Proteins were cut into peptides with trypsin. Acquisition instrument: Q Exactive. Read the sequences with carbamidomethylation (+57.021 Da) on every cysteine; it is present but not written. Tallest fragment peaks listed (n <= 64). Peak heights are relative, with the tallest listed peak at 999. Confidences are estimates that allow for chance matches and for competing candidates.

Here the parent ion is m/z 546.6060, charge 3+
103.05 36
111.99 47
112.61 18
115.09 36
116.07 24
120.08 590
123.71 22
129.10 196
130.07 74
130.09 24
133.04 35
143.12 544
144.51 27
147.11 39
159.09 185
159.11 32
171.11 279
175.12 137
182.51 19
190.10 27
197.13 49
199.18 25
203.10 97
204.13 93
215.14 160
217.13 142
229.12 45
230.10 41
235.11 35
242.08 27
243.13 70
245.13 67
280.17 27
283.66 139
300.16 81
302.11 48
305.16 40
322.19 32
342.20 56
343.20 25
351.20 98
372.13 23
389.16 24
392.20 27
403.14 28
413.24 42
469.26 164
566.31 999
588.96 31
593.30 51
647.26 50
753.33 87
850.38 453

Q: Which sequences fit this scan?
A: GLEILDFPCNQFGK
Certainty: confident
Also possible: none close

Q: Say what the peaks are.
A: imm F 120.08, a2 143.12, y7 850.38, b2 171.11, y1-H2O 129.10, int LE-CO 215.14, int FP-CO 217.13, y3 351.20, y2 204.13, y6 753.33, b3 300.16, int LE 243.13, int FP 245.13, int ILD 342.20, y5 593.30, int PCNQF 647.26, int LD 229.12, b4 413.24, y1 147.11, imm C(cam) 133.04, int CNQ 403.14, y1-NH3 130.09, int PCN 372.13

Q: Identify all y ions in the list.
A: y1, y2, y3, y5, y6 and y7.

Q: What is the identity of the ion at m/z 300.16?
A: The ion observed at m/z 300.16 is b3. It represents the first 3 residues (GLE), charge 1+.

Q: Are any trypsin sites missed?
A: None were missed.